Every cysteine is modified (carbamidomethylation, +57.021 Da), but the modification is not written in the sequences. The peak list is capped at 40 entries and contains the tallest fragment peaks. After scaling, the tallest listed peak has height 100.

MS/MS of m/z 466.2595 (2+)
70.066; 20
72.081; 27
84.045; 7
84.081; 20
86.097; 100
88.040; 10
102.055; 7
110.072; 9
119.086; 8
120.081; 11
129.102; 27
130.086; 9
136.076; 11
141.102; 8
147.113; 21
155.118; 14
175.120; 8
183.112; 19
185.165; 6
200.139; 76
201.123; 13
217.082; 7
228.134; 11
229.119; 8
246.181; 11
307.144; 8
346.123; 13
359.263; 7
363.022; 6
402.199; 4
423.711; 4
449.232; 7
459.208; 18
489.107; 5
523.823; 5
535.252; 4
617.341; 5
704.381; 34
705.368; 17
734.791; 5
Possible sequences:
1. NISEELVK (near certain)
Mods: none; Molecular formula: C40H70N10O15; Precursor error: +2.4 ppm; Cleavages seen: 5 of 7; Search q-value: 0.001; Protein match: Probable cell division protein WhiA (whiA, A0ABM5M1K4)
Peaks accounted for: 147.113 [y1]; 246.181 [y2]; 359.263 [y3]; 617.341 [y5]; 704.381 [y6]; 228.134 [b2]; 129.102 [y1-H2O]; 130.086 [y1-NH3]; 200.139 [a2]; 183.112 [int(IS-H2O)]; 201.123 [int(IS)]; 217.082 [int(SE)]; 346.123 [int(SEE)]; 459.208 [int(ISEE)]; 72.081 [V immonium]; 84.045 [E-H2O immonium]; 84.081 [K-NH3 immonium]; 86.097 [L/I immonium]; 102.055 [E immonium]

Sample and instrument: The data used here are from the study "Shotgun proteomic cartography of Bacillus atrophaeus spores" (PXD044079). The specimen is from Bacillus atrophaeus ATCC 9372. Recorded for this sample: strain: ATCC 9372; material: spores; extract: SDS-PAGE single band, trypsin digest. Peptides were produced with trypsin as the protease. These spectra were measured on Q Exactive HF.